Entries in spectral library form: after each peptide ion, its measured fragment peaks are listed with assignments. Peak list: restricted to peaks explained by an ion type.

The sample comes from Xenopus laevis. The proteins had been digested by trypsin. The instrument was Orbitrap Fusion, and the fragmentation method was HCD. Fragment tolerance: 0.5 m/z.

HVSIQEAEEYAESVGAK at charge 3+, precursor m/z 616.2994
	129.1/90 = y1-H2O
	136.0/100 = Y immonium
	147.0/40 = y1
	209.1/27 = a2
	275.1/44 = y3
	283.2/48 = b5++
	331.2/31 = y7++
	347.6/35 = b6++
	374.1/23 = y4
	383.3/25 = b7++
	437.2/40 = b4
	461.1/42 = y5
	565.2/50 = b5
	590.1/54 = y6
	661.3/73 = y7
	765.2/51 = b7
	824.3/55 = y8
	825.2/35 = y8 isotope
	953.4/38 = y9
	1023.2/47 = b9
	1024.3/29 = b9 isotope
	1082.5/31 = y10
Reliability: 99%

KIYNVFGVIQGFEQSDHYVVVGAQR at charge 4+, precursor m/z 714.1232
	136.1/27 = Y immonium
	175.1/11 = y1
	242.1/8 = b2
	309.9/10 = b5++
	388.1/9 = b3-NH3
	431.2/35 = y4
	432.2/12 = y4 isotope
	530.3/25 = y5
	572.5/9 = y10++
	618.3/16 = b5
	629.2/14 = y6
	728.3/19 = y7
	822.3/31 = b7
	846.4/100 = y15++
	891.4/16 = y8
	893.4/18 = a8
	910.2/17 = y16++
	921.5/36 = b8
	922.4/14 = b8 isotope
	1063.6/14 = b18++
	1113.5/12 = b19++
	1162.4/7 = b20++
	1230.6/9 = y11
Reliability: 99%